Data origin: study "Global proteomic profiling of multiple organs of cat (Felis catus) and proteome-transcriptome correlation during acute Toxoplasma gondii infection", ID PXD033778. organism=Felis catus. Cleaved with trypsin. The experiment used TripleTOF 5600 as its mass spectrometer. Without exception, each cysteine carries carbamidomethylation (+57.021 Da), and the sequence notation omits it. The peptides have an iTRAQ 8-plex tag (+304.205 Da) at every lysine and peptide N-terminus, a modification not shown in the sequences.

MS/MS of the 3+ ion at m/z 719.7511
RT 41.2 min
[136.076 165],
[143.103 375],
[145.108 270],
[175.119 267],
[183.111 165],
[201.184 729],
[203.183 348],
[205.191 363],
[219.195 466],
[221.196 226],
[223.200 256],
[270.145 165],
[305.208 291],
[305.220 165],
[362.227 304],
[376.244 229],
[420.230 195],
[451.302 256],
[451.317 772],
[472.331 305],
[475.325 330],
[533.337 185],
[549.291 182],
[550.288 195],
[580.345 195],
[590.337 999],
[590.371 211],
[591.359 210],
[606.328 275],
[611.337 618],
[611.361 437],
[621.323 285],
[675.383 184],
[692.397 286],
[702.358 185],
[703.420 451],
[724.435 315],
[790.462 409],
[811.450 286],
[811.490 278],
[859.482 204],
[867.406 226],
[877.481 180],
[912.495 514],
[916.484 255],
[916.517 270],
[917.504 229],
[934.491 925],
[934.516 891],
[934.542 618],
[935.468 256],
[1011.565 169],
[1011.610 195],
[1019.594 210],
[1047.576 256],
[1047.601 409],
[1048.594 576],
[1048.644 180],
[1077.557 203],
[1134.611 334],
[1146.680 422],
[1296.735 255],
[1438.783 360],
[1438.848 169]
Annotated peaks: 451.32 -> y1 +K; 611.34 -> y2 +C; 724.44 -> y3 +L; 811.45 -> y4 +S; 912.50 -> y5 +T; 1011.57 -> y6 +V; 362.23 -> b1 +G; 475.33 -> b2 +L; 590.34 -> b3 +D; 703.42 -> b4 +L; 790.46 -> b5 +S; 877.48 -> b6 +S; 934.52 -> b7 +G; 1047.60 -> b8 +L; 1146.68 -> b9 +V; 675.38 -> y10-H2O²⁺; 859.48 -> b6-H2O; 916.52 -> b7-H2O; 1019.59 -> a8; 305.21 -> tag ion
Possible sequences:
- GLDLSSGLVVTSLCK | near certain
Modified residues: only the fixed ones | Elemental formula: C80[13C]14H165N23[15N]2O29S | Theoretical neutral mass: 2156.2336 Da | Precursor mass error: -1.0 ppm | Explained intensity: 39% | Backbone bonds with an ion: 14 of 14 | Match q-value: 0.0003 | Protein match: ADP-ribosylation factor-like protein 2-binding protein (ARL2BP, A0ABI7XQR5) | Neutral mass: 2156.231 Da | Stretches of unproven order: none